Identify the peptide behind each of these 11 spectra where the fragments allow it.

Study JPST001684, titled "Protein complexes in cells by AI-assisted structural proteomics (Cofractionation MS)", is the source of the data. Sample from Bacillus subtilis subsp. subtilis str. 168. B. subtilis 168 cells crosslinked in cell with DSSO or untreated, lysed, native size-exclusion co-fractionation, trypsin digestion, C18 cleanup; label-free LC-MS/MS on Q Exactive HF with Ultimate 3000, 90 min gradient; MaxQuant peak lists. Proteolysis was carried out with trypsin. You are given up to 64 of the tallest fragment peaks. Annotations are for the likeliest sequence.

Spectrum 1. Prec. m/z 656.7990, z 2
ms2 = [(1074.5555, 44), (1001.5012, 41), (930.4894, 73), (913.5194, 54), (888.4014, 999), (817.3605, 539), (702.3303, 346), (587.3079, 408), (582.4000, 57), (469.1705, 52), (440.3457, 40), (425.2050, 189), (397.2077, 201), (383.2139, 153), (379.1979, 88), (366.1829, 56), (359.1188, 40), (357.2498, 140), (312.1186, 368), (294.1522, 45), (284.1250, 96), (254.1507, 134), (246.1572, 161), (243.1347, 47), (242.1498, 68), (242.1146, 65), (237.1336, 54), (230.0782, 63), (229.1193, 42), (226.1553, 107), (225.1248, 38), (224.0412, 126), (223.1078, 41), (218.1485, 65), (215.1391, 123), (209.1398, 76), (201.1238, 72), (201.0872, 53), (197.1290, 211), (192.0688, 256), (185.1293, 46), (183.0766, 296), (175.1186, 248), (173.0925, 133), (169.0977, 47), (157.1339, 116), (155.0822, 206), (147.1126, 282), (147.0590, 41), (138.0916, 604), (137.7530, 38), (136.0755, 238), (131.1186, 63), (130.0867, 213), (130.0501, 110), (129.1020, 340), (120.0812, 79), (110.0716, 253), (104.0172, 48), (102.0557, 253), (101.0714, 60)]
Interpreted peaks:
- immonium Q, 101.0714
- immonium E, 102.0557
- immonium H, 110.0716
- immonium F, 120.0812
- a2, 155.0822
- int IA-CO, 157.1339
- int AE-CO, 173.0925
- y1, 175.1186
- b2, 183.0766
- int IA, 185.1293
- int AE, 201.0872
- int EI-CO, 215.1391
- int EI-H2O, 225.1248
- int EI, 243.1347
- y2, 246.1572
- a3, 284.1250
- b3, 312.1186
- int ADDG, 359.1188
- y3-NH3, 366.1829
- y3, 383.2139
- a4, 397.2077
- b4, 425.2050
- y5, 587.3079
- y6, 702.3303
- y7, 817.3605
- y8, 888.4014
Call: [Gln->pyro-Glu]-QAEIADDGFHAR
Certainty: 99%
Alternative assignments: none close
Formula: C56H81N17O20
Share of listed intensity explained: 58%

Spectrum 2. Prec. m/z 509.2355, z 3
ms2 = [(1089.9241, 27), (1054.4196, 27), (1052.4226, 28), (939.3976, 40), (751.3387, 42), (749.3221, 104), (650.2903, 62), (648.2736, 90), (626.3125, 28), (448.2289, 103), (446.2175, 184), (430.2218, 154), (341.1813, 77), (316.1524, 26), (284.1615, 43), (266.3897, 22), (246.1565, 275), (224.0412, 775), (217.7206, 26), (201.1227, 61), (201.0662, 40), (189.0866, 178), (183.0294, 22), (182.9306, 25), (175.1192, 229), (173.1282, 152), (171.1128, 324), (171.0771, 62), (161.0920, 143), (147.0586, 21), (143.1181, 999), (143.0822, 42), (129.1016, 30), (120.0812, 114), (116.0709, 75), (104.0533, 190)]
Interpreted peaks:
- immonium M, 104.0533
- a2, 143.1181
- int TS-CO, 161.0920
- int TS-H2O, 171.0771
- b2, 171.1128
- int VT-CO, 173.1282
- y1, 175.1192
- int TS, 189.0866
- int VT, 201.1227
- y2, 246.1565
- int SID, 316.1524
- b4-H2O, 341.1813
- y3-H2O, 430.2218
- y3, 448.2289
- b7-H2O, 626.3125
- y5, 650.2903
- y6, 751.3387
- y8, 939.3976
- y9, 1054.4196
Call: AVTSIDGMTSDW[Oxidation]AR
Certainty: 99%
Alternative assignments: none close
Formula: C63H100N18O24S
Share of listed intensity explained: 66%

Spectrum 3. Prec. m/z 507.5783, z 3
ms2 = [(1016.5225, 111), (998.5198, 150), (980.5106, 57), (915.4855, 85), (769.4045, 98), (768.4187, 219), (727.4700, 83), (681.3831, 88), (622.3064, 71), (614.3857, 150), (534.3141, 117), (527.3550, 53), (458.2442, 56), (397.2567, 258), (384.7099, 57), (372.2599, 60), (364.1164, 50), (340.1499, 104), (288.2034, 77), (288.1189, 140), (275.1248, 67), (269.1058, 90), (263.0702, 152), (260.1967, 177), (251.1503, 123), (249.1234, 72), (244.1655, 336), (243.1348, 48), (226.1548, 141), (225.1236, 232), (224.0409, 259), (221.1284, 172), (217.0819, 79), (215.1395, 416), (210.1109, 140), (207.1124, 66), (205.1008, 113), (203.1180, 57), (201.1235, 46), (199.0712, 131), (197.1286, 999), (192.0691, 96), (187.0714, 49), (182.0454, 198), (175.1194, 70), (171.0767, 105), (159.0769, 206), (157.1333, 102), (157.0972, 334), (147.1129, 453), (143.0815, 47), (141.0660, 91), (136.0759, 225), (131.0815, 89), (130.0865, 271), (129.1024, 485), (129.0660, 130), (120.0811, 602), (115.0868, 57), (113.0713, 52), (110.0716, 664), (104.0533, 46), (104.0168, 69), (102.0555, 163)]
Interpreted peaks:
- a1, 102.0555
- immonium M, 104.0533
- immonium H, 110.0716
- immonium F, 120.0811
- y1-H2O, 129.1024
- y1-NH3, 130.0865
- y1, 147.1129
- a2, 215.1395
- int TF-CO, 221.1284
- b2-H2O, 225.1236
- b2, 243.1348
- int TF, 249.1234
- int HL, 251.1503
- y2, 260.1967
- int DM[Oxidation], 263.0702
- int HH, 275.1248
- b3-H2O, 340.1499
- int DM[Oxidation]T, 364.1164
- y6++, 384.7099
- y3, 397.2567
- y7++, 458.2442
- y4, 534.3141
- y5, 681.3831
- y6, 768.4187
- y7, 915.4855
- y8-H2O, 998.5198
- y8, 1016.5225
Call: ELDM[Oxidation]TFSFHHLK
Certainty: 99%
Alternative assignments: none close
Formula: C69H101N17O20S
Share of listed intensity explained: 51%

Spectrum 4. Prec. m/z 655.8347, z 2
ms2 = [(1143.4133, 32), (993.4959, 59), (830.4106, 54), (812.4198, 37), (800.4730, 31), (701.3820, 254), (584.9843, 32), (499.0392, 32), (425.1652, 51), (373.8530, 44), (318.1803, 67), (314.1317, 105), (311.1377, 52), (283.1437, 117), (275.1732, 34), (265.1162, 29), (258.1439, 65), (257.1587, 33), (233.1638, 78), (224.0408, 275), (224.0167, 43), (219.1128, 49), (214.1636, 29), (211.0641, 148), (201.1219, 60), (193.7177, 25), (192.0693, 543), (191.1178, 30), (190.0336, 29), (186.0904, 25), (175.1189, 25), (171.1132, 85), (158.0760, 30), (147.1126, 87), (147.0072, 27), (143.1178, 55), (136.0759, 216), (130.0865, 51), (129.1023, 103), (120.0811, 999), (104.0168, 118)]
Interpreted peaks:
- immonium F, 120.0811
- y1-H2O, 129.1023
- y1-NH3, 130.0865
- immonium Y, 136.0759
- a2, 143.1178
- y1, 147.1126
- b2, 171.1132
- y2-H2O, 257.1587
- y2-NH3, 258.1439
- y2, 275.1732
- int FY-CO, 283.1437
- int FY, 311.1377
- int PTD, 314.1317
- b3, 318.1803
- y6, 701.3820
- y7-H2O, 812.4198
- y7, 830.4106
- y8, 993.4959
Call: LGFYEPTDIQK
Certainty: 99%
Alternative assignments: none close
Formula: C61H91N13O19
Share of listed intensity explained: 58%

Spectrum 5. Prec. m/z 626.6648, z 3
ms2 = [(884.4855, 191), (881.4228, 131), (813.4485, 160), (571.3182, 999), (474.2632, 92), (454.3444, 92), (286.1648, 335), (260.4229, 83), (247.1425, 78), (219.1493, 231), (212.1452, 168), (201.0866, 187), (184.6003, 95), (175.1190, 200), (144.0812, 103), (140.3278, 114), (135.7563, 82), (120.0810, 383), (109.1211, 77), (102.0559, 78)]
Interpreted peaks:
- immonium E, 102.0559
- immonium F, 120.0810
- y1, 175.1190
- int AE, 201.0866
- a2, 219.1493
- b2, 247.1425
- y5++, 286.1648
- y4, 474.2632
- y5, 571.3182
- y7, 813.4485
- b8, 881.4228
- y8, 884.4855
Call: FVEFFGPGIAELPLADR
Certainty: 90%
Alternative assignments: none close
Formula: C90H132N20O24
Share of listed intensity explained: 79%

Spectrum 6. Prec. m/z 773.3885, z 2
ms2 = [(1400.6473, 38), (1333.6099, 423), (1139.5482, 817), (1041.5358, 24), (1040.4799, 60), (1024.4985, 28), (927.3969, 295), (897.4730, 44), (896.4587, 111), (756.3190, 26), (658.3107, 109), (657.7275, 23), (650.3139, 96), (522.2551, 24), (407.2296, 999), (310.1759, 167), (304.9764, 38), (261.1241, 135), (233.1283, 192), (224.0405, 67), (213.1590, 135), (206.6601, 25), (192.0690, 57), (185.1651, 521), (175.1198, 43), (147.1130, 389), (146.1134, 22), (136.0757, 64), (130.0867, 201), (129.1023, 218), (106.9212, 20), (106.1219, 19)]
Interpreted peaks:
- y1-H2O, 129.1023
- y1-NH3, 130.0867
- immonium Y, 136.0757
- y1, 147.1130
- a2, 185.1651
- b2, 213.1590
- int PY-CO, 233.1283
- int PY, 261.1241
- y2, 310.1759
- y3, 407.2296
- y4, 522.2551
- y5, 650.3139
- y10-H2O++, 658.3107
- b7, 896.4587
- b9, 1139.5482
- y10, 1333.6099
Call: VLPWREDQDPYK
Certainty: 99%
Alternative assignments: none close
Formula: C71H104N18O21
Share of listed intensity explained: 85%

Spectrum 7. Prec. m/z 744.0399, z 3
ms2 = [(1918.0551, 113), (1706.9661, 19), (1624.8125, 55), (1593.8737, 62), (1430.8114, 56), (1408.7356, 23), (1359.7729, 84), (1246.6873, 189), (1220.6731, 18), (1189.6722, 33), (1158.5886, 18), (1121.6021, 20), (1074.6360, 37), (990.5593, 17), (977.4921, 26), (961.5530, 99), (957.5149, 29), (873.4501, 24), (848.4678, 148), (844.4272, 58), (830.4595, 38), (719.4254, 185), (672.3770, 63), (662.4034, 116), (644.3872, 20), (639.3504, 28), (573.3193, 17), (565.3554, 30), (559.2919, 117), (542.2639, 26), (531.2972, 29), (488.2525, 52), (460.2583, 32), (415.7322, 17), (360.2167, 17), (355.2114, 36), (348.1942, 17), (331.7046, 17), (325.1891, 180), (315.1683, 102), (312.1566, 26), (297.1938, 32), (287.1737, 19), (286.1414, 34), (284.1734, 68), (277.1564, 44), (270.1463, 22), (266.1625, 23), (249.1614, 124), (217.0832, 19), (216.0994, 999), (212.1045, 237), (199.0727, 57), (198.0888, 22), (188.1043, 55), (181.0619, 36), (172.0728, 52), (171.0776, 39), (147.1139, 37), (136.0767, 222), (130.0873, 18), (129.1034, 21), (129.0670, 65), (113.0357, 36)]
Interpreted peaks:
- y1-H2O, 129.1034
- y1-NH3, 130.0873
- immonium Y, 136.0767
- y1, 147.1139
- a2, 249.1614
- b2, 277.1564
- y3-NH3, 348.1942
- y17++, 977.4921
- y8, 990.5593
- y9, 1121.6021
- y10, 1220.6731
- y12, 1408.7356
- y14, 1624.8125
Call: YLDTLSEGMVMQMRPIFAK
Certainty: 90%
Alternative assignments: none close
Formula: C99H160N24O28S3
Share of listed intensity explained: 14%

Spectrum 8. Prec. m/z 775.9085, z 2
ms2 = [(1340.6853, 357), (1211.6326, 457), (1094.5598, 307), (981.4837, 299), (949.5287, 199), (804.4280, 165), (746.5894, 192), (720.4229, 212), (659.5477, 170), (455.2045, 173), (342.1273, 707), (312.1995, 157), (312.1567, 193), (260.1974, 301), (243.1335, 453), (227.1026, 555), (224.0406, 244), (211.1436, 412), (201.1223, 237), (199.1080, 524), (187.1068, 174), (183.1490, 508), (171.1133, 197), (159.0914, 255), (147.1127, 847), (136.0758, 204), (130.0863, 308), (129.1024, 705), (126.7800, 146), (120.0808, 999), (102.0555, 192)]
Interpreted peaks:
- immonium E, 102.0555
- immonium F, 120.0808
- y1-H2O, 129.1024
- y1-NH3, 130.0863
- y1, 147.1127
- a2, 183.1490
- int PE-CO, 199.1080
- b2, 211.1436
- int PE, 227.1026
- y2, 260.1974
- int PED, 342.1273
- y6, 720.4229
- y8, 949.5287
- y10, 1211.6326
- y11, 1340.6853
Call: LPEDFQTAEFLLK
Certainty: 99%
Alternative assignments: none close
Formula: C73H111N15O22
Share of listed intensity explained: 67%

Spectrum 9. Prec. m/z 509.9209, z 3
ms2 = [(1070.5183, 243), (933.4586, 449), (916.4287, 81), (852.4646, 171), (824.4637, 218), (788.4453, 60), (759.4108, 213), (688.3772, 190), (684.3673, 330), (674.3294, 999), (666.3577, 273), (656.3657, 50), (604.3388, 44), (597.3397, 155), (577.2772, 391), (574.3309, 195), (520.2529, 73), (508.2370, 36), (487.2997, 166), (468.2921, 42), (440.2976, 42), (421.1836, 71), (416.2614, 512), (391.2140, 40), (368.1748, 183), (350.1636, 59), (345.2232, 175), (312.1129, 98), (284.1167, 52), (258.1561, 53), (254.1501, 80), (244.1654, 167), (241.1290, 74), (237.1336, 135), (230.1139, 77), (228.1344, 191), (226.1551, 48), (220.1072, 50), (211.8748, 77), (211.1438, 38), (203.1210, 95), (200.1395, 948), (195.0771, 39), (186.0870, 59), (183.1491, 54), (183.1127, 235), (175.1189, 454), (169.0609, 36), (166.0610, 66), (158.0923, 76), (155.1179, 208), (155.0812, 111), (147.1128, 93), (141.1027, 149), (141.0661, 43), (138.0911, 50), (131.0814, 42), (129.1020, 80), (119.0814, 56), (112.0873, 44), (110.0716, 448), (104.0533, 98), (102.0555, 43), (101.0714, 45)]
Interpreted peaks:
- immonium M, 104.0533
- immonium H, 110.0716
- immonium R-NH3, 112.0873
- y1-NH3, 158.0923
- y1, 175.1189
- int AN, 186.0870
- a2, 200.1395
- b2, 228.1344
- int SAA, 230.1139
- int VH, 237.1336
- int HC[+71.0371]-CO, 284.1167
- int HC[+71.0371], 312.1129
- y3, 345.2232
- int MVH, 368.1748
- y4, 416.2614
- y5, 487.2997
- y6, 574.3309
- y7, 688.3772
- y8, 759.4108
- y9-NH3, 916.4287
- y9, 933.4586
- y10, 1070.5183
Call: NLMVHC[+71.0371]ANSAAGLR
Certainty: 90%
Alternative assignments: none close

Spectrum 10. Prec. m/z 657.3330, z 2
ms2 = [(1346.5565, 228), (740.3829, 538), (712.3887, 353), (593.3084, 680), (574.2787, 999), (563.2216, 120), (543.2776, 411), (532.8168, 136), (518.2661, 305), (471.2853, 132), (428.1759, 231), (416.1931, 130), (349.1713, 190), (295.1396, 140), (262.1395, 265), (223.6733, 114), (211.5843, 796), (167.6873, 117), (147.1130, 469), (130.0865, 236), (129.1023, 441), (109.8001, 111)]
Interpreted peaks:
- y1-H2O, 129.1023
- y1-NH3, 130.0865
- y1, 147.1130
- y2, 262.1395
- y3, 349.1713
- int PGASD, 428.1759
- y6, 574.2787
- b5, 593.3084
- a6, 712.3887
- b6, 740.3829
Call: RIEGHFPGASDK
Certainty: 90%
Alternative assignments: none close
Formula: C57H88N18O18
Share of listed intensity explained: 62%

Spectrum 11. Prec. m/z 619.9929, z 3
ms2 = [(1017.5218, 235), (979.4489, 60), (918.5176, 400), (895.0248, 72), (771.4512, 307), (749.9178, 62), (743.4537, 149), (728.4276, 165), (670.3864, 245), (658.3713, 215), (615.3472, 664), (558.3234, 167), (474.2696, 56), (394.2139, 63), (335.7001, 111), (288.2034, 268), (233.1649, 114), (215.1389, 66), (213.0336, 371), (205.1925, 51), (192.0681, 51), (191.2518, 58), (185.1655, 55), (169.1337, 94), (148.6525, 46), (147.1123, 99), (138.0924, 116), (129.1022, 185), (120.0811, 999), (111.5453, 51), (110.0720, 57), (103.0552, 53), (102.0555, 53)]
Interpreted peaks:
- y2, 288.2034
- y5, 658.3713
- y6, 771.4512
Call: KM[Oxidation]RYTLDYLNQQLR
Certainty: 60%
Alternative assignments: none close